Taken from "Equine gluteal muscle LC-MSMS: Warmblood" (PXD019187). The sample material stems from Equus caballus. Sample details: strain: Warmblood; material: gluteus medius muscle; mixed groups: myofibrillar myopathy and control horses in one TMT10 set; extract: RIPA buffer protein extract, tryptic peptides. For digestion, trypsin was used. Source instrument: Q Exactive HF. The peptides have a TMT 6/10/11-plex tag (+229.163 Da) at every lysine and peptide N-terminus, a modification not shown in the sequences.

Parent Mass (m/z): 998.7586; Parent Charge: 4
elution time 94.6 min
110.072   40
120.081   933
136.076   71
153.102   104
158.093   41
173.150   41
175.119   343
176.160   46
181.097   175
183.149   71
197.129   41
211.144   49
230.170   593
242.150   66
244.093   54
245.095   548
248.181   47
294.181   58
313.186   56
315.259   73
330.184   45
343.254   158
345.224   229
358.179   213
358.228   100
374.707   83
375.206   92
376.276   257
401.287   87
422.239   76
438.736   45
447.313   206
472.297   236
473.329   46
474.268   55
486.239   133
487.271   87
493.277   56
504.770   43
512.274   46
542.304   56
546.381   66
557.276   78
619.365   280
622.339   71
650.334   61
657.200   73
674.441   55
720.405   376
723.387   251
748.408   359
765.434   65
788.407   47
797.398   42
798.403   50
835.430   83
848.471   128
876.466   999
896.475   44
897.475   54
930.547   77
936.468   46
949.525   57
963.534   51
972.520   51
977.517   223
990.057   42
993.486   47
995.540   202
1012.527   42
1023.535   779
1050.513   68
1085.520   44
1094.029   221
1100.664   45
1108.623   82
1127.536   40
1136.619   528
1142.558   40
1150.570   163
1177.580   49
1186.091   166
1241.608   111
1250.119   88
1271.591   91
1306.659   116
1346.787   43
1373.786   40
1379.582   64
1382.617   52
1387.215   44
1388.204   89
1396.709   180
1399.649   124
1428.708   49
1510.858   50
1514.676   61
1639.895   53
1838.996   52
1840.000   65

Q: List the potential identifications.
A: {"IEFEQFLPM[Oxidation]LQAISNNKDQGSYEDFVEGLR": "near certain"}

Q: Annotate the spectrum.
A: 175.119 is y1; 345.224 is y3; 474.268 is y4; 720.405 is y6; 835.430 is y7; 1127.536 is y9; 1271.591 is y11; 1399.649 is y12; 1514.676 is y13; 936.468 is y14^2+; 993.486 is y15^2+; 1050.513 is y16^2+; 1094.029 is y17^2+; 1150.570 is y18^2+; 1186.091 is y19^2+; 1250.119 is y20^2+; 1306.659 is y21^2+; 1428.708 is y23^2+; 343.254 is b1; 472.297 is b2; 619.365 is b3; 748.408 is b4; 876.466 is b5; 1023.535 is b6; 1136.619 is b7; 158.093 is y1-NH3; 1382.617 is y12-NH3; 1085.520 is y17-NH3^2+; 1177.580 is y19-NH3^2+; 1241.608 is y20-NH3^2+; 1396.709 is y23-CH4SO^2+; 315.259 is a1; 848.471 is a5; 1108.623 is a7; 183.149 is internal LP-CO; 211.144 is internal LP; 242.150 is internal LQ; 244.093 is internal DQ; 245.095 is internal PM[Oxidation]; 313.186 is internal LQA; 358.179 is internal LPM[Oxidation]; 486.239 is internal PM[Oxidation]LQ; 557.276 is internal PM[Oxidation]LQA; 120.081 is Imm-F; 136.076 is Imm-Y; 230.170 is cleaved tag
Likely also present: QEYFVVAATLQDIIR (2+), giving 401.287 is y3; 487.271 is b2; 650.334 is b3; 797.398 is b4; 896.475 is b5; 995.540 is b6